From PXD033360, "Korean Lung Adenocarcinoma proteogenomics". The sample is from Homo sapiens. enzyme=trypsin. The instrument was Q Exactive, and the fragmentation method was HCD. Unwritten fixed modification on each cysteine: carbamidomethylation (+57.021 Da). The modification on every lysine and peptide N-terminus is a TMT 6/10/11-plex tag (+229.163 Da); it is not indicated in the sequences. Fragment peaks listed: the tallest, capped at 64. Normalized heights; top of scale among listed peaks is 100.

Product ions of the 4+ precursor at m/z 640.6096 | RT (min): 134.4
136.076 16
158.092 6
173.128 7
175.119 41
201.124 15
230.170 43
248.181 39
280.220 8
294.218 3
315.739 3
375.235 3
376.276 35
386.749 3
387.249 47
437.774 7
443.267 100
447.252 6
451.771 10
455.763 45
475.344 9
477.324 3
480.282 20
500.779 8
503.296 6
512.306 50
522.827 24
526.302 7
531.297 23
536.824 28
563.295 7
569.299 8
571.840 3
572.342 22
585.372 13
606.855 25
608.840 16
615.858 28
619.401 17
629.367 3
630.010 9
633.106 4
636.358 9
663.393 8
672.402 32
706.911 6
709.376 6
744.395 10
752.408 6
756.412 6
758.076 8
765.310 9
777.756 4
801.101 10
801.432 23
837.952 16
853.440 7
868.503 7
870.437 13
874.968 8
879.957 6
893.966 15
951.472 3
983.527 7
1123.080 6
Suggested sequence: KADEGLASLSEDGRSPISIR, 99%
Mods: only the fixed ones
Elemental formula: C103[13C]8H189N29[15N]2O37
Calculated monoisotopic mass: 2558.4070 Da
Matched intensity: 55%
Cleavages seen: 14 of 19
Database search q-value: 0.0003
Source protein: Gamma-secretase subunit APH-1A (APH1A, Q96BI3)
Species: Homo sapiens
Residues whose order the peaks leave open: A2-D3, L9-E11, G13-R14, P16-I17
Labelled peaks:
136.076 16 unassigned
158.092 6 y1-NH3
173.128 7 SL-CO internal
175.119 41 y1
201.124 15 SL internal
230.170 43 cleaved tag
248.181 39 unassigned
280.220 8 unassigned
294.218 3 b1++
315.739 3 unassigned
375.235 3 y3
376.276 35 unassigned
386.749 3 unassigned
387.249 47 b3++
437.774 7 unassigned
443.267 100 y8++
447.252 6 unassigned
451.771 10 b4++
455.763 45 unassigned
475.344 9 unassigned
477.324 3 unassigned
480.282 20 b5++
500.779 8 y9++
503.296 6 unassigned
512.306 50 unassigned
522.827 24 unassigned
526.302 7 unassigned
531.297 23 unassigned
536.824 28 b6++
563.295 7 unassigned
569.299 8 unassigned
571.840 3 unassigned
572.342 22 b7++
585.372 13 y5
606.855 25 b8-H2O++
608.840 16 unassigned
615.858 28 b8++
619.401 17 unassigned
629.367 3 unassigned
630.010 9 b14+++
633.106 4 unassigned
636.358 9 precursor-NH3++++
663.393 8 b9-H2O++
672.402 32 y6
706.911 6 b10-H2O++
709.376 6 unassigned
744.395 10 y14++
752.408 6 unassigned
756.412 6 unassigned
758.076 8 b18+++
765.310 9 unassigned
777.756 4 unassigned
801.101 10 unassigned
801.432 23 unassigned
837.952 16 b12++
853.440 7 unassigned
868.503 7 y8-NH3
870.437 13 unassigned
874.968 8 unassigned
879.957 6 unassigned
893.966 15 y17++
951.472 3 unassigned
983.527 7 y9-NH3
1123.080 6 unassigned